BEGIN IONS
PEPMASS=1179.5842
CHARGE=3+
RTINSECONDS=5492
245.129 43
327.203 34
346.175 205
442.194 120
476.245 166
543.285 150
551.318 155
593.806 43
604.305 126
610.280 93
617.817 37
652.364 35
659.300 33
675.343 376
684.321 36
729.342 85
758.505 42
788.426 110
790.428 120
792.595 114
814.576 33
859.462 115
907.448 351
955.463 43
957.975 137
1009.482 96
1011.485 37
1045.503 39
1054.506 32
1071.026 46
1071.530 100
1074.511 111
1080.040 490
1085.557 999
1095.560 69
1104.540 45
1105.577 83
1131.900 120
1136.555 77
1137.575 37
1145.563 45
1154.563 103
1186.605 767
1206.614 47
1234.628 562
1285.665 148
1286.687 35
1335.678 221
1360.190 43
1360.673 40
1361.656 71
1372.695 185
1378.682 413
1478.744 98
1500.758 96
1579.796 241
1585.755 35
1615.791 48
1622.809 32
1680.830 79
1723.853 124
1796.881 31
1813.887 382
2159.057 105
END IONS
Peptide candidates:
#1 [Carbamyl]-TPKPVEPAASDLEPFTPTDQSVTPEAIAQGGQSK: 90%
Molecular formula: C153H242N40O56
Calculated monoisotopic mass: 3535.7318 Da
Error: -0.3 ppm
Share of listed intensity explained: 70%
Bond coverage: 15 of 33
Protein's organism: Homo sapiens
Residues whose order the peaks leave open: T1-D11, L12-E13, P14-F15, P17-T18, P24-E25, G30-K34
Explained peaks:
245.13 → internal PF
346.18 → internal PFT
442.19 → internal PTDQ
476.25 → y5
543.29 → y11^2+
551.32 → internal PKPVE
593.81 → y12^2+
604.31 → y6
659.30 → internal PFTPTD
675.34 → y7
788.43 → y8
859.46 → y9
907.45 → y18^2+
957.98 → y19^2+
1071.03 → y21-18^2+
1071.53 → y21-17^2+
1074.51 → b20-17^2+
1080.04 → y21^2+
1085.56 → y11
1136.56 → b11
1186.61 → y12
1285.67 → y13
1360.67 → b13-18
1361.66 → b13-17
1372.70 → y14
1378.68 → b13
1500.76 → y15
1615.79 → y16
1622.81 → b15
1723.85 → b16
1796.88 → y18-17
1813.89 → y18
2159.06 → y21

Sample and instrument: Source organism: Homo sapiens. Proteolysis: trypsin. Fragmentation by HCD.